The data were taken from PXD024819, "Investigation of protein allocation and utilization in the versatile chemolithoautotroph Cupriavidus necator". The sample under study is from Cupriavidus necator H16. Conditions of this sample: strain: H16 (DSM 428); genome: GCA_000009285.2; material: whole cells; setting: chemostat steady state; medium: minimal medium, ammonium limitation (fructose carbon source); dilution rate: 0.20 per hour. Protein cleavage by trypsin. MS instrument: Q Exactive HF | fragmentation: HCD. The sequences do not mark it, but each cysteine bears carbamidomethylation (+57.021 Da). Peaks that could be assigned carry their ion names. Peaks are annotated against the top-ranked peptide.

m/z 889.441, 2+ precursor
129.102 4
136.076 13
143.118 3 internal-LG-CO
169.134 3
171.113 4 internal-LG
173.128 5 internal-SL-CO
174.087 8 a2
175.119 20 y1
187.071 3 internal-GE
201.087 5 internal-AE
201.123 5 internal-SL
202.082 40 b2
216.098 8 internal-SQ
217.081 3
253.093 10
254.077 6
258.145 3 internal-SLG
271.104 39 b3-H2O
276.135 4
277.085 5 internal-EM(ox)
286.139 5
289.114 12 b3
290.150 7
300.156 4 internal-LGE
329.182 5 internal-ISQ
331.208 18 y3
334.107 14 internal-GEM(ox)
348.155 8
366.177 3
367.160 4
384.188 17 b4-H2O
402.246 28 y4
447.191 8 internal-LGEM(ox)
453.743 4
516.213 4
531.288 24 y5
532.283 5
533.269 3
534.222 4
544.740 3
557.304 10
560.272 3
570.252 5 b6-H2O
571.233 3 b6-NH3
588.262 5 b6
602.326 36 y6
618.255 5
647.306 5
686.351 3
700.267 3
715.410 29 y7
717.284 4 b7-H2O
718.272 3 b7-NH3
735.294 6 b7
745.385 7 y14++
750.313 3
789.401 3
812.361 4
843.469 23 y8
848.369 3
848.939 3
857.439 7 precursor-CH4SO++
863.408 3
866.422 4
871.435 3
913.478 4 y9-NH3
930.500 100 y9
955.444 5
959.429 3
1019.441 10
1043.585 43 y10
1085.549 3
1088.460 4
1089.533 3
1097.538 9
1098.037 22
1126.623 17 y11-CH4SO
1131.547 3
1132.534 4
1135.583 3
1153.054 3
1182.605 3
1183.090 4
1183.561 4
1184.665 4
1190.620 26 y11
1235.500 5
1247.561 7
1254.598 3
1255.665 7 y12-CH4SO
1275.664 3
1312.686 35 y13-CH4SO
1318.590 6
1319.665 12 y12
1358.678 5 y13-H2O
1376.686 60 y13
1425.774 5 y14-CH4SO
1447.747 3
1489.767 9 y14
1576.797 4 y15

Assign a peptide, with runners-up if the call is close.
NSSLGEM(ox)ISQLAEAGVR
Match confidence: 0.99
Other possibilities: none found

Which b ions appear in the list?
b2, b3, b6 and b7.

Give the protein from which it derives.
Phosphoenolpyruvate synthase (ppsA, Q0KA33), residues 29 to 45.

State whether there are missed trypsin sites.
No missed cleavages.